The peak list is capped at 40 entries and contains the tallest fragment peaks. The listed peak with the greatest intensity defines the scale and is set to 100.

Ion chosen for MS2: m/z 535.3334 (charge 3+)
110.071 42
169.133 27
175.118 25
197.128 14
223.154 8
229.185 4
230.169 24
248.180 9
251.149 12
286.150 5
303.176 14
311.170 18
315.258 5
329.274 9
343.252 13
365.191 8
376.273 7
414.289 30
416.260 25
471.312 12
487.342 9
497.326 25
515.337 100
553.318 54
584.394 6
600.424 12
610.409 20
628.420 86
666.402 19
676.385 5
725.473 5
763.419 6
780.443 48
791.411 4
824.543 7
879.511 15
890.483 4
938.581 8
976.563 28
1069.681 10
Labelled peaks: 110.071 -> imm(H), 169.133 -> int. PV-28, 175.118 -> y1, 197.128 -> int. PV, 223.154 -> int. LH-28, 230.169 -> tag ion, 251.149 -> int. LH, 286.150 -> y2-17, 303.176 -> y2, 311.170 -> int. PVN, 315.258 -> a1, 343.252 -> b1, 365.191 -> int. NLH, 414.289 -> b2, 416.260 -> y3, 487.342 -> a3, 497.326 -> b3-18, 515.337 -> b3, 553.318 -> y4, 600.424 -> a4, 610.409 -> b4-18, 628.420 -> b4, 666.402 -> y5, 725.473 -> b5, 763.419 -> y6-17, 780.443 -> y6, 824.543 -> b6, 879.511 -> y7, 938.581 -> b7, 976.563 -> y8
Interpretation: [+229.1629]-LATIPVNLHIQR 99%
Calculated mass: 1602.9773 Da
Backbone bonds with an ion: 11 of 11
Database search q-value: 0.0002
From protein: phosphatidylinositol-3,4-bisphosphate 4-phosphatase (NEMVEDRAFT_v1g239540, A7RN83)
Position in protein: 432-443
Organism: Nematostella vectensis
Neutral mass: 1602.978 Da
Order not shown by the fragments: none

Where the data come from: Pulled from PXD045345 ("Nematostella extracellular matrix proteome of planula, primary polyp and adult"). The sample analysed here came from Nematostella vectensis. Sample details: material: decellularized mesoglea (extracellular matrix). Protease: trypsin. The spectra were recorded on Q Exactive.